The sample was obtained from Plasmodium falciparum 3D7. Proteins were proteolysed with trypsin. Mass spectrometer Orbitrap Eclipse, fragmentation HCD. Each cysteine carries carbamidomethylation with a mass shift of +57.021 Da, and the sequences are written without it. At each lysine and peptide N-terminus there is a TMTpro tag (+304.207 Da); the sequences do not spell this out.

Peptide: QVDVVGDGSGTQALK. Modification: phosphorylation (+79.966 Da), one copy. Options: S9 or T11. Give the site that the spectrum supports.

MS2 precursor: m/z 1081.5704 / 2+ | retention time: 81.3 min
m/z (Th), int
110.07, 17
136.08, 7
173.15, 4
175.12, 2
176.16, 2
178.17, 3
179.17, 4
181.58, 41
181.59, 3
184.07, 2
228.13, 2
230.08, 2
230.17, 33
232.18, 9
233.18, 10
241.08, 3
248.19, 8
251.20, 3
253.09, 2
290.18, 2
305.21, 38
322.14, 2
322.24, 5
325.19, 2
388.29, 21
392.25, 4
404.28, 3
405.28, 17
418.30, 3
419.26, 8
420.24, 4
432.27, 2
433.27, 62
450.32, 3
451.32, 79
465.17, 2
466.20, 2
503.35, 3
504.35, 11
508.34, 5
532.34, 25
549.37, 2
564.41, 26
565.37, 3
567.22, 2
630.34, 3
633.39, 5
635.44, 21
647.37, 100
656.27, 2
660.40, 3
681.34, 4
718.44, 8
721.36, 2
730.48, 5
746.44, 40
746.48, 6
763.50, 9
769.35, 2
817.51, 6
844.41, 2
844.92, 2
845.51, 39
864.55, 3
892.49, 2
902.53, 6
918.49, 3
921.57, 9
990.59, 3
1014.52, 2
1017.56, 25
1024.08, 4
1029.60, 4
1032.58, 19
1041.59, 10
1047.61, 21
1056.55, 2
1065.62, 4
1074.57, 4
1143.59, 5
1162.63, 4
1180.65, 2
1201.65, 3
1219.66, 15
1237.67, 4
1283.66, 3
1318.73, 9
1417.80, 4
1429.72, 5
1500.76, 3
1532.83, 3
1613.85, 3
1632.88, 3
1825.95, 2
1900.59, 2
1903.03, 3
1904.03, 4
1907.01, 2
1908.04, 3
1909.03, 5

So it is S9: QVDVVGDGS(ph)GTQALK. Fits S9, not T11: y5 at 864.55 and y6 at 921.57.

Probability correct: 99%
Peak assignments:
647.37 → b3
451.32 → y1
433.27 → b1
746.44 → b4
845.51 → b5
305.21 → tag ion
564.41 → y2
532.34 → b2
1017.56 → b7
635.44 → y3
1047.61 → y8-98
1032.58 → precursor-98^2+
405.28 → a1
1219.66 → y10-98
504.35 → a2
1318.73 → y11-98
763.50 → y4
921.57 → y6
718.44 → a4
902.53 → b6
817.51 → a5
746.48 → y4-17
1429.72 → b12-98
1143.59 → b9-98
1074.57 → b8
1417.80 → y12-98
1162.63 → y9-98
1532.83 → y13-98
864.55 → y5
1500.76 → b13-98
990.59 → y7-98
1613.85 → b14-98
630.34 → b3-17
230.08 → internal GDG